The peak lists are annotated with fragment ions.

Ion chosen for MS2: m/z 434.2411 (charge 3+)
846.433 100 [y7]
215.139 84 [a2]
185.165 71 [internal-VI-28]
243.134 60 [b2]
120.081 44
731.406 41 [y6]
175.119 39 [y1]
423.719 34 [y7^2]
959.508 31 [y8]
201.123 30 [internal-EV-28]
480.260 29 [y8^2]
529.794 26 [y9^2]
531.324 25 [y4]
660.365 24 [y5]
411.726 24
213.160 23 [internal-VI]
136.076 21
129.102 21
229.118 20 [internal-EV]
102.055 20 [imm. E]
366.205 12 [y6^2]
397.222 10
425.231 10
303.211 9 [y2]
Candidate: LEVIDAEEVKR (0.99)
Formula: C56H97N15O20 | Monoisotopic mass: 1299.7034 Da | Precursor mass error: -1.5 ppm | Explained intensity: 84% | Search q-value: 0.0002 | Precursor neutral mass: 1299.701 Da | Residues the ladder does not order: L1-E2, E8-V9

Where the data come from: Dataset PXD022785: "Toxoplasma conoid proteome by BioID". Sample organism: Toxoplasma gondii RH. Sample details: strain: RH Δku80 TATi; material: tachyzoites; treatment: biotin; dose: 150 µM; time: 24 h; medium: ED1 medium in human foreskin fibroblasts; extract: streptavidin pulldown. Digested with trypsin. Spectra were acquired on Q Exactive.